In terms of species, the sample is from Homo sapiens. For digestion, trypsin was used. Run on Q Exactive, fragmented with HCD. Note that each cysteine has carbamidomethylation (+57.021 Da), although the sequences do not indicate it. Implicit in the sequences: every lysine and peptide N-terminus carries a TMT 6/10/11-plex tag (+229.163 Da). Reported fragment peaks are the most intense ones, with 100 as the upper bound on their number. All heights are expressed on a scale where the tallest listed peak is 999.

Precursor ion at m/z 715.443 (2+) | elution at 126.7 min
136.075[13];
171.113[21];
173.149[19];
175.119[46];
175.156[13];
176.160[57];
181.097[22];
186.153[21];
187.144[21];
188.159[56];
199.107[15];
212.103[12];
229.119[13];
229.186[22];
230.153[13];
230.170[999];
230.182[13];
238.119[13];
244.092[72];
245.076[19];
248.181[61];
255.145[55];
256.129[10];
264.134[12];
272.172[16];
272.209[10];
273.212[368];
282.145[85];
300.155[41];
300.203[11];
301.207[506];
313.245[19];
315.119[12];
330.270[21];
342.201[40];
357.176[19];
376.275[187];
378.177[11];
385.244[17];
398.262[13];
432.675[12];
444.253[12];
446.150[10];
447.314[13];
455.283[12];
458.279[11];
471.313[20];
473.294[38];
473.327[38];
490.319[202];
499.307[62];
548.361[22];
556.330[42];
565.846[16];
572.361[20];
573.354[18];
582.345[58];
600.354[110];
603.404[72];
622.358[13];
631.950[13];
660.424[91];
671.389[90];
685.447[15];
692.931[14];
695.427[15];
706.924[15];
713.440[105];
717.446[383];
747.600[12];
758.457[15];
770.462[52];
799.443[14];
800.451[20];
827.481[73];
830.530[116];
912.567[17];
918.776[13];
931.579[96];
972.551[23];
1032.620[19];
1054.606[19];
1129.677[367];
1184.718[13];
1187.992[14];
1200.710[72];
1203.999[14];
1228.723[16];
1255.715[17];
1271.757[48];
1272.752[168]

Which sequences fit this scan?
APTTIGGLNK
How sure: very strong, 99%
Not ruled out: none

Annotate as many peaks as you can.
171.113  int(IG)
181.097  int(PT-H2O)
199.107  int(PT)
230.170  cleaved tag
273.212  a1
282.145  int(PTT-H2O)
300.155  int(PTT)
301.207  b1
376.275  y1
398.262  b2
471.313  a3
473.294  y2-NH3
490.319  y2
499.307  b3
572.361  a4
582.345  b4-H2O
600.354  b4
603.404  y3
660.424  y4
685.447  a5
695.427  b5-H2O
706.924  prec-NH3++
713.440  b5
717.446  y5
770.462  b6
827.481  b7
830.530  y6
931.579  y7
1032.620  y8
1054.606  b9
1129.677  y9

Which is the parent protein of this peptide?
Microtubule-associated protein 4 (MAP4, P27816), residues 729 to 738.